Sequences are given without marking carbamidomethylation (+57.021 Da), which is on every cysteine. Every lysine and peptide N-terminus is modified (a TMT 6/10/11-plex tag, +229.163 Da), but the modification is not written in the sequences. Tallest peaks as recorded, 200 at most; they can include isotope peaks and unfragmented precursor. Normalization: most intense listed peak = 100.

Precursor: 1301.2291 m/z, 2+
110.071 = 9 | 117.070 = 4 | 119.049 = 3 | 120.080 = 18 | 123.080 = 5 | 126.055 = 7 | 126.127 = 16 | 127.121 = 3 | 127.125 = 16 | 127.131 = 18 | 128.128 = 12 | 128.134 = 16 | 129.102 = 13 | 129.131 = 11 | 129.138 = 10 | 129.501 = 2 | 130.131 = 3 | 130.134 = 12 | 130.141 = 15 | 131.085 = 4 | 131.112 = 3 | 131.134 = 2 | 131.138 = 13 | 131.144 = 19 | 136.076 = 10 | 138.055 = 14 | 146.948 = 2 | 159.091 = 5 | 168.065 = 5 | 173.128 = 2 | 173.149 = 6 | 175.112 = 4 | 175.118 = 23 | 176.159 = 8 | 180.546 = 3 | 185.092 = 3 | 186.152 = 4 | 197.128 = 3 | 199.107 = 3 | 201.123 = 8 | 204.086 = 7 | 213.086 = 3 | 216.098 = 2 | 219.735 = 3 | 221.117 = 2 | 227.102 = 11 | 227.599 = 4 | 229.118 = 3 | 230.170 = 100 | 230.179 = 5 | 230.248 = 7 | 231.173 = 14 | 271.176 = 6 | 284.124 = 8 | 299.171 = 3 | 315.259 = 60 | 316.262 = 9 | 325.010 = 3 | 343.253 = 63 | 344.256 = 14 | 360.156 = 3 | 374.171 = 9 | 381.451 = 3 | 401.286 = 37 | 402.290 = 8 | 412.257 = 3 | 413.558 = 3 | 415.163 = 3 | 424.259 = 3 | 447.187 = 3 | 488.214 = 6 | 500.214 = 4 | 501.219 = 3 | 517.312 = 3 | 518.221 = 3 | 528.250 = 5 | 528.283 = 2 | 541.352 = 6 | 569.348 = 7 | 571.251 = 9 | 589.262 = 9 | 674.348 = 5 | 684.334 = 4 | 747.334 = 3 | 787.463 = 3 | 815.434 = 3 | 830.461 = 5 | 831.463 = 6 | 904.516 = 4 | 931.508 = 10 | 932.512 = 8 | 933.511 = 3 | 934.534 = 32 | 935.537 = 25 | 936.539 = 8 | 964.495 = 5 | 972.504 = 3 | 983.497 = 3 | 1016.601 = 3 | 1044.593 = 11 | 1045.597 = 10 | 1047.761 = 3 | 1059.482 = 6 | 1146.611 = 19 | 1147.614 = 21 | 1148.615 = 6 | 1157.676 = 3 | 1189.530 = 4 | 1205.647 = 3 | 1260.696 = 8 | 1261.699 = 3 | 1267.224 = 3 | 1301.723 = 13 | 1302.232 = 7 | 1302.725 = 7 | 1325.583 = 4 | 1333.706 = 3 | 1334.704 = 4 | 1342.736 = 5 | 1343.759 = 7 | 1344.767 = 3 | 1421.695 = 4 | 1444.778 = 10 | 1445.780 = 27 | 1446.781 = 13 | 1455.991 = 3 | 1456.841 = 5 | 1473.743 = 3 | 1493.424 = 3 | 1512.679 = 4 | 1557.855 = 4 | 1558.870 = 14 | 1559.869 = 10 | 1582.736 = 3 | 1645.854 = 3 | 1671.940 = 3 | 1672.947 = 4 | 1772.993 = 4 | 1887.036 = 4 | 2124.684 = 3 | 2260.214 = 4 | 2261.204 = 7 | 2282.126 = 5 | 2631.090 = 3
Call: IPEFNTIIGQLPDFSAIDLIR (secure, 99%)
Calculated mass: 2600.4417 Da
Precursor mass error: +0.8 ppm
Organism: Mus musculus
Neutral mass: 2600.444 Da
Stretches of unproven order: P2-E3, F4-N5, G9-L11, P12-D13, S15-D18
What each peak is: 175.12 y1; 401.29 y3; 787.46 y7; 934.53 y8; 1146.61 y10; 1444.78 y13; 1557.86 y14; 343.25 b1; 569.35 b3; 830.46 b5; 931.51 b6; 1044.59 b7; 1157.68 b8; 271.18 y2-NH3; 315.26 a1; 541.35 a3; 1016.60 a7; 299.17 IGQ internal; 360.16 PDF internal; 374.17 PEF internal; 412.26 IIGQ internal; 447.19 PDFS internal; 488.21 PEFN internal; 518.22 PDFSA internal; 589.26 PEFNT internal; 120.08 immonium F; 230.17 cleaved tag; 126.13 reporter; 127.12 reporter; 127.13 reporter; 127.13 reporter; 128.13 reporter; 128.13 reporter; 129.13 reporter; 129.14 reporter; 130.13 reporter; 130.13 reporter; 130.14 reporter; 131.13 reporter; 131.14 reporter; 131.14 reporter; 231.17 cleaved tag+i; 316.26 a1+i; 344.26 b1+i; 402.29 y3+i; 932.51 b6+i; 933.51 b6+2i; 935.54 y8+i; 936.54 y8+2i; 1045.60 b7+i; 1147.61 y10+i; 1148.62 y10+2i

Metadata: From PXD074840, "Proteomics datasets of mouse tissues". The analysed material came from Mus musculus. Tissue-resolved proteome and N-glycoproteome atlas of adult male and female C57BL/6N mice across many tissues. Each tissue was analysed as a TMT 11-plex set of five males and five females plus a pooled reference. Sample conditions: strain: C57BL/6N; sex: male and female mixed in TMT set. enzyme=trypsin. These are HCD spectra acquired on Orbitrap Exploris 240.